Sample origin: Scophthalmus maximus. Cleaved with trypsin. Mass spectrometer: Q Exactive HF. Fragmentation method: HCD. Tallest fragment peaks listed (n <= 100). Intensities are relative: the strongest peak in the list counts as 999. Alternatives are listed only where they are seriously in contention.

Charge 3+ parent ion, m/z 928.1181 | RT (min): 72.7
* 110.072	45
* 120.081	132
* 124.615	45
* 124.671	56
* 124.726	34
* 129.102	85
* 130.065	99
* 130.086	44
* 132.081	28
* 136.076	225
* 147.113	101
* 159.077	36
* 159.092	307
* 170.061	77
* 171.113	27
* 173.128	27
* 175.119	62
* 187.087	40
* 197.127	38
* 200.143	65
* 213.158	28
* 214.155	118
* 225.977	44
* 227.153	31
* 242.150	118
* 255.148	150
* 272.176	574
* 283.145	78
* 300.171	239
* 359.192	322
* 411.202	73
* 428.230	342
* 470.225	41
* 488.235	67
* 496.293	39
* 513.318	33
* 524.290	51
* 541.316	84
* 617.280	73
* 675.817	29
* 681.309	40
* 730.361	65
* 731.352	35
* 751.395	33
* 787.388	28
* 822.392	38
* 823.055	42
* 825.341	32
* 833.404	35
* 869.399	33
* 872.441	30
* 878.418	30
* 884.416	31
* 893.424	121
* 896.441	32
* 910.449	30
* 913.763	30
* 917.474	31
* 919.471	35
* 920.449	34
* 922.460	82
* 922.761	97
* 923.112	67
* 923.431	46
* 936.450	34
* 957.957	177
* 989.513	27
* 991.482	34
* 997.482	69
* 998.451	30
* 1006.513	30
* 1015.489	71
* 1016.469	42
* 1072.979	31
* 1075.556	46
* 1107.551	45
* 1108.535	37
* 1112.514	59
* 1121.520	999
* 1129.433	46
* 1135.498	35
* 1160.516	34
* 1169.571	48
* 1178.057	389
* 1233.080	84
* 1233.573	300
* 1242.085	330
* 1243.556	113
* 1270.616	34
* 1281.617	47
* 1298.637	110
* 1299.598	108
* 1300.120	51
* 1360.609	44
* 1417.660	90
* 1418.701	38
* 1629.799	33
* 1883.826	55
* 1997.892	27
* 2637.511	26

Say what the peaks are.
147.113 [y1 +K]; 359.192 [y3 +PD]; 488.235 [y4 +E]; 617.280 [y5 +E]; 730.361 [y6 +L]; 893.424 [y7 +Y]; 1006.513 [y8 +L]; 1107.551 [y9 +T]; 1270.616 [y10 +Y]; 1629.799 [y13 +PDF]; 957.957 [y15++ +ER]; 1015.489 [y16++ +D]; 1072.979 [y17++ +D]; 1121.520 [y18++ +P]; 1178.057 [y19++ +L]; 1242.085 [y20++ +Q]; 1298.637 [y21++ +L]; 300.171 [b2 +WL]; 428.230 [b3 +Q]; 541.316 [b4 +L]; 997.482 [b8]; 129.102 [y1-H2O]; 130.086 [y1-NH3]; 470.225 [y4-H2O]; 1112.514 [y18-H2O++]; 1233.080 [y20-H2O++]; 411.202 [b3-NH3]; 524.290 [b4-NH3]; 1233.573 [b10-NH3]; 936.450 [b15-H2O++]; 272.176 [a2]; 513.318 [a4]; 214.155 [int. LQ-CO]; 242.150 [int. LQ]; 120.081 [imm(F)]; 136.076 [imm(Y)]; 159.092 [imm(W)]

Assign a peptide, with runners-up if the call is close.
{"WLQLPDDERPDFYTLYLEEPDK": "very strong, 99%"}

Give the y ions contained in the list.
y1, y3, y4, y5, y6, y7, y8, y9, y10, y13, y15, y16, y17, y18, y19, y20 and y21.

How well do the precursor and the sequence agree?
Taking 928.1131 as the calculated m/z, the error equals +5.4 ppm.

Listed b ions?
b2, b3, b4 and b8.